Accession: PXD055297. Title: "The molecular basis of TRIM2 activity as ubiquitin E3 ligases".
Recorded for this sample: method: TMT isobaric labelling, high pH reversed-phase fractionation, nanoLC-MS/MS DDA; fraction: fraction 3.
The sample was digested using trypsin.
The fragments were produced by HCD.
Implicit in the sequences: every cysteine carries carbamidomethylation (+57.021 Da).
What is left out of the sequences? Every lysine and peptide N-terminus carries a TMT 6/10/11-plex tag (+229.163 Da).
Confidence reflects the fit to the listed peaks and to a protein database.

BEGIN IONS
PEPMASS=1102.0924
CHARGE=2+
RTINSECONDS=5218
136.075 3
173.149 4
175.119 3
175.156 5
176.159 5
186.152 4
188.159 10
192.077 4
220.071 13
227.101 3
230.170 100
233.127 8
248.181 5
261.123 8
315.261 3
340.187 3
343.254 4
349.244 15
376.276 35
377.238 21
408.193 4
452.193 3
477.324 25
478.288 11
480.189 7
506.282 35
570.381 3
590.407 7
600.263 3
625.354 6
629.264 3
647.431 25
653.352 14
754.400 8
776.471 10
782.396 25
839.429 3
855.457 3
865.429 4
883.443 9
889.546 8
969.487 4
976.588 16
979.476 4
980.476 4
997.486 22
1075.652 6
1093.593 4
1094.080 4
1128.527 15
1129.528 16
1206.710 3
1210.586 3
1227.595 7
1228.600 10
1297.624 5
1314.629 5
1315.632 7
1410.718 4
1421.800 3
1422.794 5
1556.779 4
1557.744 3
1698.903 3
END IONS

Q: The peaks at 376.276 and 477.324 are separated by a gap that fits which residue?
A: Observed difference: 101.048. Matching residue: threonine (T). Residue mass: 101.048.

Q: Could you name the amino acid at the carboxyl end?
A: Lysine [K].

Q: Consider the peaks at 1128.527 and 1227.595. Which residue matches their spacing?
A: A difference of 99.068 is observed; it matches valine (V), residue mass 99.068.

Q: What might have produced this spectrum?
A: FEFETNMVSLEGLTK (confidence 99%)

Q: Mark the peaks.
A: 376.276 -> y1; 477.324 -> y2; 590.407 -> y3; 647.431 -> y4; 776.471 -> y5; 889.546 -> y6; 976.588 -> y7; 1075.652 -> y8; 1206.710 -> y9; 1421.800 -> y11; 377.238 -> b1; 506.282 -> b2; 653.352 -> b3; 782.396 -> b4; 883.443 -> b5; 997.486 -> b6; 1128.527 -> b7; 1227.595 -> b8; 1314.629 -> b9; 865.429 -> b5-H2O; 979.476 -> b6-H2O; 349.244 -> a1; 478.288 -> a2; 625.354 -> a3; 754.400 -> a4; 969.487 -> a6; 1093.593 -> precursor-NH3^2+; 230.170 -> tag ion; 980.476 -> b6-H2O M+1; 1129.528 -> b7 M+1; 1228.600 -> b8 M+1; 1315.632 -> b9 M+1; 1422.794 -> y11 M+1

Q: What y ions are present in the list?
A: y1, y2, y3, y4, y5, y6, y7, y8, y9 and y11.

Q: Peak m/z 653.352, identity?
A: Identity of m/z 653.352: b3 - the first 3 residues (FEF), charge 1+.

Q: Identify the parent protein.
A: Triple functional domain protein (TRIO, O75962, Homo sapiens), residues 177 to 191; the same sequence is also encoded elsewhere (other genes: 1).

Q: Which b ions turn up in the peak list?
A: b1, b2, b3, b4, b5, b6, b7, b8 and b9.